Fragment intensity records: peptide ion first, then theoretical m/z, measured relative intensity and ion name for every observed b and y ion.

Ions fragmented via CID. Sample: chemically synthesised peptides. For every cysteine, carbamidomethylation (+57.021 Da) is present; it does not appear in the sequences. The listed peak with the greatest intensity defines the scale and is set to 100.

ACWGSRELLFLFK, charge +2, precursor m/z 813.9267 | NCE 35
294.181 34 y2
390.755 1 y6^2+
407.265 21 y3
418.154 2 b3
424.179 1 b7^2+
455.276 2 y7^2+
475.176 3 b4
480.721 3 b8^2+
533.326 2 y8^2+
537.263 7 b9^2+
554.334 49 y4
562.208 2 b5
605.353 5 y10^2+
610.798 29 b10^2+
667.418 22 y5
698.393 18 y11^2+
718.309 39 b6
740.874 5 b12^2+
778.408 13 y12^2+
780.502 11 y6
847.352 15 b7
909.544 48 y7
960.436 22 b8
1065.646 3 y8
1073.520 72 b9
1152.678 4 y9
1209.699 8 y10
1220.588 81 b10
1333.672 100 b11
1395.778 8 y11
1480.741 41 b12

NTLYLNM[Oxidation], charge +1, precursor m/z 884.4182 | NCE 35
280.096 16 y2
329.182 14 b3
393.180 56 y3
492.245 36 b4
556.244 100 y4
605.329 66 b5
669.328 49 y5
719.372 67 b6
770.375 14 y6

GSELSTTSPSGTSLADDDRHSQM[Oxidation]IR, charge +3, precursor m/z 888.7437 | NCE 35
274.103 1 b3
387.187 4 b4
472.248 3 y7^2+
474.219 3 b5
529.762 2 y8^2+
563.297 1 y4
575.267 3 b6
587.275 4 y9^2+
644.789 2 y10^2+
650.329 2 y5
676.315 2 b7
680.307 2 y11^2+
736.849 1 y12^2+
763.347 6 b8
780.365 4 y13^2+
830.889 3 y14^2+
859.400 5 y15^2+
860.400 3 b9
902.916 2 y16^2+
943.489 3 y7
951.442 100 y17^2+
994.958 71 y18^2+
1045.482 59 y19^2+
1058.516 2 y8
1096.006 47 y20^2+
1139.522 64 y21^2+
1196.064 7 y22^2+
1245.556 1 b24^2+

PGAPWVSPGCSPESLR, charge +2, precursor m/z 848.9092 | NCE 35
288.203 2 y2
323.171 2 b4
375.235 5 y3
453.211 2 y8^2+
501.737 12 y9^2+
504.278 3 y4
509.251 11 b5
545.253 5 y10^2+
594.788 3 y11^2+
601.330 8 y5
608.319 32 b6
687.827 5 y12^2+
688.362 11 y6
695.351 24 b7
736.354 69 y13^2+
771.872 16 y14^2+
792.404 15 b8
800.383 16 y15^2+
905.415 12 y8
1002.467 94 y9
1009.456 5 b10
1089.499 100 y10
1096.488 6 b11
1188.568 22 y11
1193.541 4 b12
1322.583 5 b13
1374.647 4 y12
1409.615 3 b14
1471.700 8 y13
1522.699 4 b15

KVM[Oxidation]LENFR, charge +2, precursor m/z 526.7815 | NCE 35
175.119 4 y1
228.171 9 b2
322.187 5 y2
375.206 5 b3
413.200 8 y6^2+
436.230 32 y3
462.734 16 y7^2+
488.290 6 b4
565.273 29 y4
617.333 9 b5
678.357 62 y5
731.376 4 b6
825.392 100 y6
878.444 6 b7
924.461 68 y7

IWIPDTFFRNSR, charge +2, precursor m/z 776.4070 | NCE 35
262.151 1 y2
300.171 23 b2
376.194 6 y3
413.255 6 b3
464.243 100 y7^2+
532.295 6 y4
570.283 42 y9^2+
588.814 3 b9^2+
625.334 6 b5
626.825 26 y10^2+
645.835 10 b10^2+
679.363 4 y5
689.351 7 b11^2+
719.865 20 y11^2+
726.382 9 b6
826.432 4 y6
927.480 26 y7
1020.519 3 b8
1042.506 7 y8
1139.559 22 y9
1176.620 4 b9
1252.643 3 y10
1290.663 4 b10
1377.695 7 b11

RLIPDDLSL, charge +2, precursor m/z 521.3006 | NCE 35
219.134 34 y2
270.192 1 b2
332.218 2 y3
355.695 3 b6^2+
383.277 86 b3
412.237 11 b7^2+
447.245 22 y4
455.753 100 b8^2+
480.329 2 b4
595.356 3 b5
659.325 79 y6
710.383 9 b6
772.409 2 y7
823.467 73 b7
910.499 39 b8

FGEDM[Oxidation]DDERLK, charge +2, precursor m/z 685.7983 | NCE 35
205.097 9 b2
260.197 6 y2
330.687 1 y5^2+
334.140 14 b3
388.201 3 y6^2+
416.298 45 y3
449.167 53 b4
461.719 20 y7^2+
519.232 39 y8^2+
545.341 100 y4
556.203 19 b9^2+
583.753 31 y9^2+
596.202 10 b5
612.264 72 y10^2+
612.745 51 b10^2+
660.367 59 y5
711.229 26 b6
775.394 37 y6
826.256 48 b7
922.430 79 y7
955.299 18 b8
1037.457 29 y8
1111.400 15 b9
1166.499 44 y9
1223.521 19 y10
1224.484 40 b10

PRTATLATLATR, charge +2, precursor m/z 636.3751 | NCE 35
254.161 20 b2
276.167 7 y2
347.204 8 y3
355.209 7 b3
356.211 5 b7^2+
373.232 2 y7^2+
406.735 5 b8^2+
423.756 2 y8^2+
426.246 5 b4
459.274 3 y9^2+
460.288 10 y4
463.277 7 b9^2+
498.795 7 b10^2+
527.294 10 b5
549.319 12 b11^2+
561.336 24 y5
587.849 31 y11^2+
640.378 3 b6
711.415 17 b7
745.457 25 y7
812.462 17 b8
846.504 27 y8
917.541 64 y9
925.547 25 b9
996.584 29 b10
1018.589 100 y10
1097.631 22 b11

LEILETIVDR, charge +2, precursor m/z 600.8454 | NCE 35
175.119 3 y1
243.134 54 b2
290.146 18 y2
356.218 47 b3
389.214 38 y3
423.240 1 y7^2+
469.302 29 b4
479.782 15 y8^2+
502.298 29 y4
544.303 5 y9^2+
699.392 14 b6
732.389 82 y6
812.476 14 b7
845.473 78 y7
911.545 10 b8
958.557 100 y8
1026.572 5 b9
1087.599 3 y9